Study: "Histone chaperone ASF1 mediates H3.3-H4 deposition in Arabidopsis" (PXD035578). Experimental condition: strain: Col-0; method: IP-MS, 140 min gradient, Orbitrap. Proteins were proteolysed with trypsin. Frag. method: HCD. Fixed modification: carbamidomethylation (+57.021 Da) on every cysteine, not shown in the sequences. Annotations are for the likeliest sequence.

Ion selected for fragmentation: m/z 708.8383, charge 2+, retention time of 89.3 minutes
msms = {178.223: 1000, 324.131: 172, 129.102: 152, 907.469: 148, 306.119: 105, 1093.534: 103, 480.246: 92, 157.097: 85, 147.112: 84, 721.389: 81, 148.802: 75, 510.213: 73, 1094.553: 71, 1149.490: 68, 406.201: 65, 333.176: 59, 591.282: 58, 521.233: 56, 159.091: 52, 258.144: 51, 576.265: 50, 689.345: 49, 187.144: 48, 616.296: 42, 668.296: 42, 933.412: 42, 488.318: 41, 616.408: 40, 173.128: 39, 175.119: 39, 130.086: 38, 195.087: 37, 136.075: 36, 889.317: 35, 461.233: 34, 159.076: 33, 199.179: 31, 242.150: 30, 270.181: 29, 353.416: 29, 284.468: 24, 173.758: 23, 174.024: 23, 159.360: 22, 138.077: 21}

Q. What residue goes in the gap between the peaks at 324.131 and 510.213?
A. Gap 186.082: tryptophan (W), residue mass 186.079.

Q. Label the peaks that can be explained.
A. y1 +K (147.112) | y3 +GE (333.176) | y4 +F (480.246) | y6 +LQ (721.389) | y7 +W (907.469) | b3 +EGH (324.131) | b4 +W (510.213) | y1-H2O (129.102) | y1-NH3 (130.086) | y2-H2O (258.144) | y5-NH3 (591.282) | b3-H2O (306.119) | a2 (159.076) | imm. W (159.091)

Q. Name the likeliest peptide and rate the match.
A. {"EGHWWLQFGEK": 0.99}

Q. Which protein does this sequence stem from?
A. AT2G44210 protein (At2g44210, B9DGK6), residues 323 to 333; it is shared, with other genes numbering 3.